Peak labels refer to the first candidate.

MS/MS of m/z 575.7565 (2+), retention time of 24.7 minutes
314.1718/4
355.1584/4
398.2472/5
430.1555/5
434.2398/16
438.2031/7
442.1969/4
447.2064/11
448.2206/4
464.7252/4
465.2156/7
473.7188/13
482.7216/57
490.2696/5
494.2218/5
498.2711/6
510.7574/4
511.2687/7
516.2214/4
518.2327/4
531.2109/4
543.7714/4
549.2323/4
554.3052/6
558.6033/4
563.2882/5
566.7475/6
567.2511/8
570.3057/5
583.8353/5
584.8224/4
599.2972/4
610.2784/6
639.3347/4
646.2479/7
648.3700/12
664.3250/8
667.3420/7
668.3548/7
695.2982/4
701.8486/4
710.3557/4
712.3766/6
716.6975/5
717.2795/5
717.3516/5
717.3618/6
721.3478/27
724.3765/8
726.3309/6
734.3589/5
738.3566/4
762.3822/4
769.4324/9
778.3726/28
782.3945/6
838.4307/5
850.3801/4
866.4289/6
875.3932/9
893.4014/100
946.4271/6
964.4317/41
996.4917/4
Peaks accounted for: {"y3": 434.2398, "y4": 563.2882, "y5": 664.3250, "y6": 721.3478, "y7": 778.3726, "y8": 893.4014, "y8++": 447.2064, "y9": 964.4317, "y9++": 482.7216, "y10++": 518.2327, "b5": 430.1555, "b8": 717.2795, "y8-H2O": 875.3932, "y8-H2O++": 438.2031, "y9-H2O": 946.4271, "y9-H2O++": 473.7188, "p-H2O++": 566.7475, "p-NH3++": 567.2511}
Plausible peptides:
1. DAAN[+0.9840]GGTEWTK (99%)
Modified residues: deamidation on N4
Calculated monoisotopic mass: 1149.4938 Da
Mass error: +4.0 ppm
Backbone bonds with an ion: 8 of 10
Residues whose order the peaks leave open: W9-K11

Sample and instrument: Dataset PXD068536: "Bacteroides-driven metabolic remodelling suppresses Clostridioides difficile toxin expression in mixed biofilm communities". organism=Phocaeicola dorei CL02T00C15. Sample conditions: strain: CL02T00C15; medium: SAB+ broth. Enzyme used for proteolysis: trypsin. The measurements were made on timsTOF Pro.